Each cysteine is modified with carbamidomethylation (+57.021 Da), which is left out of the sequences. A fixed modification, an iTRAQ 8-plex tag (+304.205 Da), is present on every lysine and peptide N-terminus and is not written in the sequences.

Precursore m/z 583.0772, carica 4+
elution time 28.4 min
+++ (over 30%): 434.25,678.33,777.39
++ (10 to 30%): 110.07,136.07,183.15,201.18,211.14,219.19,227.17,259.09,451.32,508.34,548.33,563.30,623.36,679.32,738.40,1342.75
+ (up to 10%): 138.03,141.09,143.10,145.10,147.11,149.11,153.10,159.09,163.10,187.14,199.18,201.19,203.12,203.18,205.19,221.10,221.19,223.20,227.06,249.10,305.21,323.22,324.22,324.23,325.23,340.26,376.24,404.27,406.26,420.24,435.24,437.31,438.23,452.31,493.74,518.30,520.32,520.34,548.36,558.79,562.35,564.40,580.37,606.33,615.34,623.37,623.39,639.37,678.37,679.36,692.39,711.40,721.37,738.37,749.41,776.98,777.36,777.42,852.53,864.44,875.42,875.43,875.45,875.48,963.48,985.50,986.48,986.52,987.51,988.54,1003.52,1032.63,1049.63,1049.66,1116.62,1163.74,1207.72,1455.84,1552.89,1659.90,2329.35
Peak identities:
678.33  b3
434.25  b1
777.39  b4
451.32  y1
1342.75  y9
738.40  y4
508.34  y2
563.30  b2
1003.52  y6
1552.89  y11
875.45  y5
615.34  y8++
305.21  intact tag
623.37  y3
875.48  y13-NH3++
493.74  y6-NH3++
558.79  y7++
437.31  internal PLII
1455.84  y10
985.50  y6-H2O
987.51  b6
518.30  y11+++
340.26  internal LII
606.33  y3-NH3
721.37  y4-NH3
438.23  y5++
406.26  a1
986.48  y6-NH3
Best candidate: EEDVPLIIIQHN[Deamidated]DGK
Assignment confidence: 99%
Next best: none in contention
Molecular formula: C89[13C]14H169N25[15N]2O33; Calculated monoisotopic mass: 2328.2787 Da; Precursor error: +0.4 ppm; Share of listed intensity explained: 40%; Bond coverage: 14 of 14; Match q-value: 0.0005; Protein: Protein disulfide-isomerase (Ahy_A07g033739, A0A445C9Y8); Location: 325-339; Species: Arachis hypogaea; Precursor neutral mass: 2328.280 Da

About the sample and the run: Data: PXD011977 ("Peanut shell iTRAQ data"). The sample was prepared from Arachis hypogaea. Sample details: run type: fraction series; material: shell; extract: high-pH reversed-phase peptide fraction; itraq channels: mixed treatment conditions. The digestion used trypsin. The mass spectrometer used for acquisition was TripleTOF 5600.